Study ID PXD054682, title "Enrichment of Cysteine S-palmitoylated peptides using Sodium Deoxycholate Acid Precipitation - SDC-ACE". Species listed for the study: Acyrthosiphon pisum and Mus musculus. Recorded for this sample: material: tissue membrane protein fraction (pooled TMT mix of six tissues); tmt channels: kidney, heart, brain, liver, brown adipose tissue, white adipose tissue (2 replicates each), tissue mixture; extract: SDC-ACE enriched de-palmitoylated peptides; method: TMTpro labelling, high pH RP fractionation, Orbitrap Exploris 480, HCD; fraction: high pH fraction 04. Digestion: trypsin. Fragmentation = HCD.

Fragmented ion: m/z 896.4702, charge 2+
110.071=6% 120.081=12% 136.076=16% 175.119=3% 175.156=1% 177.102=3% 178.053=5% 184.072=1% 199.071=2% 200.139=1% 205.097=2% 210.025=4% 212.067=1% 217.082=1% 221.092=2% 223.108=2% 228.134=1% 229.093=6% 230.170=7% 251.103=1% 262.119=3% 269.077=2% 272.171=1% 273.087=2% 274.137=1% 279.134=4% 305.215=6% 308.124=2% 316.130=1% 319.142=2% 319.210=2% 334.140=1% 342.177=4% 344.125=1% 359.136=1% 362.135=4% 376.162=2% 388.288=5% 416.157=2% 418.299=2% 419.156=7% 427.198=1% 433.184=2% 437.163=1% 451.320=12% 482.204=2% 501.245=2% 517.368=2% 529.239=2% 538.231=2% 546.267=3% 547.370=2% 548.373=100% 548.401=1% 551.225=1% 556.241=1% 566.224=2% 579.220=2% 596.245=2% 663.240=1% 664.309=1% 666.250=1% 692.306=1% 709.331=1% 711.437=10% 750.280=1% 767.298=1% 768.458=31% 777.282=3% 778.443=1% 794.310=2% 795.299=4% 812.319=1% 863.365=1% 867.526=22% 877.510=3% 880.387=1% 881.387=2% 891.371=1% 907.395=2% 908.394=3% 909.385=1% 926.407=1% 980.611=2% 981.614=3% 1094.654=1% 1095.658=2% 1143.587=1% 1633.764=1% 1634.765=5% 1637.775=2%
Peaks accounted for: 548.373 = y2, 768.458 = y4, 867.526 = y5, 136.076 = imm Y, 451.320 = y1, 120.081 = imm F, 711.437 = y3, 419.156 = b4-H2O, 305.215 = whole tag, 229.093 = internal NN, 362.135 = b3-H2O, 795.299 = b7-NH3, 342.177 = internal NNI, 981.614 = y6 iso1, 262.119 = internal FN, 177.102 = internal GF-CO, 980.611 = y6, 794.310 = b7-H2O, 205.097 = internal GF, 433.184 = internal GFNN, 566.224 = b5-H2O, 376.162 = internal FNN, 223.108 = internal SY-CO, 907.395 = b8-H2O, 221.092 = internal YG, 482.204 = internal YGFN, 199.071 = b2-H2O, 308.124 = internal SYG, 1095.658 = y7 iso1, 319.142 = internal GFN, 228.134 = internal NI, 200.139 = internal NI-CO, 437.163 = b4, 812.319 = b7, 251.103 = internal SY, 217.082 = b2, 1094.654 = y7
Putative IDs: {"ESYGFNNIVGYPK[TMTpro]": 0.99}
PTMs: a TMTpro tag on K13
Theoretical neutral mass: 1790.9164 Da
Error: +5.3 ppm
Bonds covered: 9 of 12